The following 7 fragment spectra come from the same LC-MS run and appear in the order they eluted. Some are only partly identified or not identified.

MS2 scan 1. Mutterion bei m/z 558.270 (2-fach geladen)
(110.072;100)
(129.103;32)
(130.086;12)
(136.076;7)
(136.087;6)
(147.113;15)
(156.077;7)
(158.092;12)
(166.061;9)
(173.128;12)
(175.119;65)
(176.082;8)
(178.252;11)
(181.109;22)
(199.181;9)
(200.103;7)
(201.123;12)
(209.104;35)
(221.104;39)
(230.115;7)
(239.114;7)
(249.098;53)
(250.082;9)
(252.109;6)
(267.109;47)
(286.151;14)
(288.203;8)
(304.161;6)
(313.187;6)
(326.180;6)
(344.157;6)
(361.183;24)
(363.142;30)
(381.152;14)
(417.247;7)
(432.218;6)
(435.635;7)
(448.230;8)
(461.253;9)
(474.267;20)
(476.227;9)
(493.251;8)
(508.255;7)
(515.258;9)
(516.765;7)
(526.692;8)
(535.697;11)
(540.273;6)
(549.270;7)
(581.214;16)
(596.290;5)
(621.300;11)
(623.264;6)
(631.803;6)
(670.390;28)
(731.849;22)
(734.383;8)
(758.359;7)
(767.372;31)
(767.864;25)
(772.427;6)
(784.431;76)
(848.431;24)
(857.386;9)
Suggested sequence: EHNLM[Oxidation]IGER at M+1 - 99%
Calculated monoisotopic mass: 1113.5237 Da
Peaks accounted for: imm H 110.072 | y1-NH3 158.092 | y1 175.119 | a2 239.114 | b2-H2O 249.098 | internal-HN 252.109 | b2 267.109 | y2-H2O 286.151 | y2 304.161 | y3-NH3 344.157 | y3 361.183 | b3-H2O 363.142 | b3 381.152 | y4 474.267 | b4-H2O 476.227 | y8^2 493.251 | y5 621.300 | b5-H2O 623.264 | y6-CH4SO 670.390 | y6 734.383 | y7-CH4SO 784.431 | y7 848.431

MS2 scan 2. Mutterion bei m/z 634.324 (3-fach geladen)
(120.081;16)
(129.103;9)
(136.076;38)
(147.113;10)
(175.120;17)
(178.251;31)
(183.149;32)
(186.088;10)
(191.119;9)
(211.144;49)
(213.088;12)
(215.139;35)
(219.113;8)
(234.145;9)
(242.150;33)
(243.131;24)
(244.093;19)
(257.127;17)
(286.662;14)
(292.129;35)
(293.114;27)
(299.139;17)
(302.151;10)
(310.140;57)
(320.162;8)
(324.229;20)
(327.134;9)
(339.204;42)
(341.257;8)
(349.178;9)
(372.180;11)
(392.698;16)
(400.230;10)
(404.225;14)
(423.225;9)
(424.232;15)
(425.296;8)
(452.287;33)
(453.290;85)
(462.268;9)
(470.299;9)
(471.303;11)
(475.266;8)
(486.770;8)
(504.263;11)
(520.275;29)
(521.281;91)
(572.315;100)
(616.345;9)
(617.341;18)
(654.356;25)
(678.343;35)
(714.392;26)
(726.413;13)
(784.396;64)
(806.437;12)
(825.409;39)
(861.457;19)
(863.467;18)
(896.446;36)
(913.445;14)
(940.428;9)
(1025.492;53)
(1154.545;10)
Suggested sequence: FATLAVQAGQEPDPATGAR at M+1 - 90%
Calculated monoisotopic mass: 1898.9486 Da
Peaks accounted for: imm F 120.081 | y1 175.120 | a2 191.119 | b2 219.113 | internal-QAG 257.127 | y6^2 286.662 | b3-H2O 302.151 | internal-PDP 310.140 | b3 320.162 | y8^2 392.698 | y4 404.225 | y5 475.266 | y6 572.315 | b7-NH3 714.392 | y8 784.396 | y9 913.445

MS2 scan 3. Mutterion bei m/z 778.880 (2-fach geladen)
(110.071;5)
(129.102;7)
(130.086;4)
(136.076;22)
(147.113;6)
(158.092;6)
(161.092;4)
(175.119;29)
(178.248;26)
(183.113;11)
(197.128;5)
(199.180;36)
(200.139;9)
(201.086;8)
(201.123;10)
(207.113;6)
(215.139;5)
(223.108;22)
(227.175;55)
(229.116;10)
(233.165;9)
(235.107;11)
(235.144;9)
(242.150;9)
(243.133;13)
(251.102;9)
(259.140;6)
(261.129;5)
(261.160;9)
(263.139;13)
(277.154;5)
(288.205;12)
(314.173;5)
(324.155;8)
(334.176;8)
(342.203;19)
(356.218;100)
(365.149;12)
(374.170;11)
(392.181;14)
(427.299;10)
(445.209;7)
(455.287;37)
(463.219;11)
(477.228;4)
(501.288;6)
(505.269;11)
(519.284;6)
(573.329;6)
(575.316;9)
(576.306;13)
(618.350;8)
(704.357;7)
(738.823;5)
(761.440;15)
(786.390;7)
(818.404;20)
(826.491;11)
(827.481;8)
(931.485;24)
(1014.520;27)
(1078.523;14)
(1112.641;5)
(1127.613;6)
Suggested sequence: SYNIM[Oxidation]LNESAEIR at M+1 - 99%
Calculated monoisotopic mass: 1554.7348 Da
Species: Moorella thermoacetica
Peaks accounted for: imm Y 136.076 | y1-NH3 158.092 | y1 175.119 | a2 223.108 | b2 251.102 | y2 288.205 | internal-AEI 314.173 | b3 365.149 | y5 575.316 | y6 704.357 | y7 818.404 | y8 931.485 | y9-CH4SO 1014.520 | y9 1078.523 | y10-CH4SO 1127.613

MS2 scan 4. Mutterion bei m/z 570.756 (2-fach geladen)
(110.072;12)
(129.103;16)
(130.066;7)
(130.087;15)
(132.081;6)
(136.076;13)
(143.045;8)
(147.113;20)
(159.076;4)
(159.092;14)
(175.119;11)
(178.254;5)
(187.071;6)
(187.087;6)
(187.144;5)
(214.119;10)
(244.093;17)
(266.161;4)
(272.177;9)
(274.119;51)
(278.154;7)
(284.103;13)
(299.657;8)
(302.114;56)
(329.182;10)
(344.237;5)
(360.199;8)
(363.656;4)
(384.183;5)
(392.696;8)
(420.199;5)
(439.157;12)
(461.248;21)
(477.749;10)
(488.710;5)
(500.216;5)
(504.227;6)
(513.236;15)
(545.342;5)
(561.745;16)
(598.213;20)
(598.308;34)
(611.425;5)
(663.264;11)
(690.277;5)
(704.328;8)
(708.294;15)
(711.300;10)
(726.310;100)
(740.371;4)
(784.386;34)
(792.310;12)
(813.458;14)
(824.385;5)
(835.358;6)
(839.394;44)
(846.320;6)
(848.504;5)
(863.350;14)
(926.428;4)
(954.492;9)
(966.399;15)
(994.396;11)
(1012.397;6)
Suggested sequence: DWLPEEAMK with a sodium ion in place of a proton (+21.982 Da); the site is not settled - 90%
Species: Moorella thermoacetica
Peaks accounted for: y1-H2O 129.103 | y1-NH3 130.087 | y1 147.113 | imm W 159.092 | a2 274.119 | y2 278.154 | b2-H2O 284.103 | b2 302.114 | y6^2 363.656 | y7^2 420.199 | y8-H2O^2 504.227 | y8^2 513.236 | p-H2O^2 561.745 | b5 663.264 | y6-H2O 708.294 | y6 726.310 | b6 792.310 | a7 835.358 | y7 839.394 | b7 863.350 | a8 966.399 | b8 994.396

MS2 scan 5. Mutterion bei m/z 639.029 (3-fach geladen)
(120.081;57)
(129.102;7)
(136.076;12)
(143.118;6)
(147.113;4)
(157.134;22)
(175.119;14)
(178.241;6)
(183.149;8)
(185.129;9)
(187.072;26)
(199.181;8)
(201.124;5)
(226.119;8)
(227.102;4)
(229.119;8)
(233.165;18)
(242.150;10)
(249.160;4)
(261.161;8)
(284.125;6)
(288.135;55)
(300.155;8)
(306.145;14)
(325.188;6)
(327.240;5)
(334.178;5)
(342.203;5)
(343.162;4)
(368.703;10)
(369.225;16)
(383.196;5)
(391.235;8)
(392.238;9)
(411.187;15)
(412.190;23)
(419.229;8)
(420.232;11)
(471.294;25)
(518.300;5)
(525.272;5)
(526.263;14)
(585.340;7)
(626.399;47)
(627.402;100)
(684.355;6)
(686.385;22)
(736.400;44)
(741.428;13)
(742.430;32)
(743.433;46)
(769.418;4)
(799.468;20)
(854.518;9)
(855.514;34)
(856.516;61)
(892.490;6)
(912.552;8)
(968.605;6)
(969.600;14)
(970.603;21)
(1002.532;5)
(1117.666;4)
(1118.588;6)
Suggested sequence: AIGIYLDQQLLTNPQVK at M+1 - 99%
Calculated monoisotopic mass: 1913.0622 Da
Peaks accounted for: y1-H2O 129.102 | imm Y 136.076 | y1 147.113 | a2 157.134 | b2 185.129 | b3 242.150 | y7-H2O^2 391.235 | y4 471.294 | b5 518.300 | y5 585.340 | y6 686.385 | y7 799.468 | y8 912.552 | b9 1002.532

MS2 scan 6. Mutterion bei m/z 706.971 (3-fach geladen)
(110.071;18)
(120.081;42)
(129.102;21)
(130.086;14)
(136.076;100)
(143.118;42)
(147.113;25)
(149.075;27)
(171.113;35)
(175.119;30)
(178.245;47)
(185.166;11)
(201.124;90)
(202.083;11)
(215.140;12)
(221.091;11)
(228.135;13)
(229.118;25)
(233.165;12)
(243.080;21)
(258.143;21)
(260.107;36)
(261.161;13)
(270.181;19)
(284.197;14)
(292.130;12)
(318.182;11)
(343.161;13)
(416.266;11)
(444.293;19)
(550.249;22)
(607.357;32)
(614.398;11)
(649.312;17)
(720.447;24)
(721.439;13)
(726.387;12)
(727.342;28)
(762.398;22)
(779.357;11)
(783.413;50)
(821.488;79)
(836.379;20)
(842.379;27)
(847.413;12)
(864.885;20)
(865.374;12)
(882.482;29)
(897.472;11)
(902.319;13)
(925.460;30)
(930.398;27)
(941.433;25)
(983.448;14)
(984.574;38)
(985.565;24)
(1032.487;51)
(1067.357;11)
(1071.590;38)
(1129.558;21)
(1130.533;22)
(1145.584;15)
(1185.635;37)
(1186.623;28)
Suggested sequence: MQMTMEQYLVDGTMYQK with a sodium ion in place of a proton (+21.982 Da) (unlocalised) - 40%
Peaks accounted for: y1-H2O 129.102 | y1-NH3 130.086 | imm Y 136.076 | y1 147.113 | b2-NH3 243.080 | y2-NH3 258.143 | b2 260.107 | y6 727.342 | y7 842.379 | y14^2 864.885 | b7 902.319 | y15^2 930.398 | y8 941.433

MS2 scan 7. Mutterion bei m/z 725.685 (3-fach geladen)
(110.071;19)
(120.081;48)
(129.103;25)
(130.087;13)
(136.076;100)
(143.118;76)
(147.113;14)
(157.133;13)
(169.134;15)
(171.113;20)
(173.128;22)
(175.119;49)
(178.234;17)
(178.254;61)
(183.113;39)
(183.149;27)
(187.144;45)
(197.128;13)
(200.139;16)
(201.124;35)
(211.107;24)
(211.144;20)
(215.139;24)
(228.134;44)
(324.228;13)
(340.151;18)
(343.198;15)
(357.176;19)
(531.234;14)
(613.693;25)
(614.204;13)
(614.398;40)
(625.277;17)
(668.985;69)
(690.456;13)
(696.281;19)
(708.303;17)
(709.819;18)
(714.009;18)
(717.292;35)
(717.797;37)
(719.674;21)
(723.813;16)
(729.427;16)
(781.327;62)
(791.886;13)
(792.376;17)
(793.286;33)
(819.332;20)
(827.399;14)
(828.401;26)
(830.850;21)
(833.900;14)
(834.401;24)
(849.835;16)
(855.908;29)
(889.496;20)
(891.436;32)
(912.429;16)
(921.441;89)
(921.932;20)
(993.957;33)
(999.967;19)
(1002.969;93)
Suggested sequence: no reliable match

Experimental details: Species of origin: Moorella thermoacetica ATCC 39073. Proteomics of the Moorella thermoacetica-CdS photosynthetic biohybrid system, aiming to clarify electron transport, CO2 fixation and energy production. Conditions of this sample: strain: ATCC 39073. The digesting enzyme was trypsin. MS/MS on Orbitrap Fusion Lumos, fragmentation by HCD.